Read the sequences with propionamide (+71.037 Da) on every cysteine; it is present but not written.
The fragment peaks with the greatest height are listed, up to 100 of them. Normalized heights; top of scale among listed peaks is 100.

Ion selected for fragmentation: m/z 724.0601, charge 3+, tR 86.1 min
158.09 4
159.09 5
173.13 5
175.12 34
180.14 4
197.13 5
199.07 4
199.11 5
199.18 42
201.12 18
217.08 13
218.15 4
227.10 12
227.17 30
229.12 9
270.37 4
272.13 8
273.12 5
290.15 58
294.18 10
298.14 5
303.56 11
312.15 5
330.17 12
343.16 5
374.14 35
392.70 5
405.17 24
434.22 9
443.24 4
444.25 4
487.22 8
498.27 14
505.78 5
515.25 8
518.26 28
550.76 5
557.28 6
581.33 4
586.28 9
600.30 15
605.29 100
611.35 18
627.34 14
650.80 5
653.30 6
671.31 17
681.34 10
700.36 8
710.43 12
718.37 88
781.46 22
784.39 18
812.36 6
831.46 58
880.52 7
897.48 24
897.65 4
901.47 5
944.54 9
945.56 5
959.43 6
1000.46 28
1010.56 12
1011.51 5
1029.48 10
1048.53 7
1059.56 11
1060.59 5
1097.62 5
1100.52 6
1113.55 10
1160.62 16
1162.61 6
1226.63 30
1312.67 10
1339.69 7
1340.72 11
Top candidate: ILPEM[Oxidation]PSLITDILLSLDDR (95%)
Formula: C96H164N22O32S
Theoretical neutral mass: 2169.1603 Da
Mass error: -0.8 ppm
Backbone bonds with an ion: 14 of 18
Matched peaks:
y_5+: 605.29
y_6+: 718.37
y_2+: 290.15
y_7+: 831.46
a_2+: 199.18
PEM[Oxidation] internal: 374.14
y_1+: 175.12
b_2+: 227.17
b_11+: 1226.63
y_4+: 518.26
y_3+: 405.17
b_8+: 897.48
b_7+: 784.39
SL internal: 201.12
PEM[Oxidation]PSL internal: 671.31
y_10+: 1160.62
b_5+: 600.30
PSLITD internal: 627.34
TD internal: 217.08
b_9+: 1010.56
ITD internal: 330.17
PE internal: 227.10
y_9+: 1059.56
y_8+: 944.54
DI internal: 229.12
LPEM[Oxidation] internal: 487.22
y_6-H2O+: 700.36
y_2-NH3+: 273.12
ITD-H2O internal: 312.15
PE-CO internal: 199.11
SL-CO internal: 173.13
TD-H2O internal: 199.07
y_1-NH3+: 158.09

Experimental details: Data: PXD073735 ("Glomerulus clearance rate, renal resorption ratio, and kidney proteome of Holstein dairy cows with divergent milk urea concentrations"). This one is from Bos taurus. Sample details: strain: German Holstein; material: kidney cortex and medulla; medium: total mixed ration, 15% crude protein. The protease here was trypsin. Which instrument? Q Exactive HF.